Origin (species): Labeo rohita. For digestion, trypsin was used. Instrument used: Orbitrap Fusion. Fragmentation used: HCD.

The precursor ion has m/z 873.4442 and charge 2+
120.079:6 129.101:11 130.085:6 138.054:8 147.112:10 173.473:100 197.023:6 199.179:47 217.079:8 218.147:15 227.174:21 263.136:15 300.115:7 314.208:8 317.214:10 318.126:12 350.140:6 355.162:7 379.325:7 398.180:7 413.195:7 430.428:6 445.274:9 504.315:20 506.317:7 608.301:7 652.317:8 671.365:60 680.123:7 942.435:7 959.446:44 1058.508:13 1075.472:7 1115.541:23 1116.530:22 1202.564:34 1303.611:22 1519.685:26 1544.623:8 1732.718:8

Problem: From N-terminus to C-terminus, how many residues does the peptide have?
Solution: Residue count: 16.

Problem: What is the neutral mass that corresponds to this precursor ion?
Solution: Neutral mass: 1744.874 Da; formula: (m/z − 1.00728) × 2.

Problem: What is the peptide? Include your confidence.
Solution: LISETSGVC[Carbamidomethyl]QPEQVAK
Confidence: very high, 99%

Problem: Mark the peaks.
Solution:
- 129.101: y1-H2O
- 130.085: y1-NH3
- 147.112: y1
- 199.179: a2
- 217.079: internal SE
- 218.147: y2
- 227.174: b2
- 300.115: internal SET-H2O
- 314.208: b3
- 317.214: y3
- 318.126: internal SET
- 445.274: y4
- 652.317: y12++
- 671.365: y6
- 942.435: y8-NH3
- 959.446: y8
- 1058.508: y9
- 1115.541: y10
- 1202.564: y11
- 1303.611: y12
- 1519.685: y14

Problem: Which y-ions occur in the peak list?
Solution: y1, y2, y3, y4, y6, y8, y9, y10, y11, y12 and y14.

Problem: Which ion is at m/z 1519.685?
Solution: m/z 1519.685 is identified as y14, representing the last 14 residues (SETSGVCQPEQVAK), charge 1+.

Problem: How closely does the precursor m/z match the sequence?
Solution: The deviation from the calculated m/z of 873.4406 is +4.2 ppm.

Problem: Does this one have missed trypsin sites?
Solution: None present.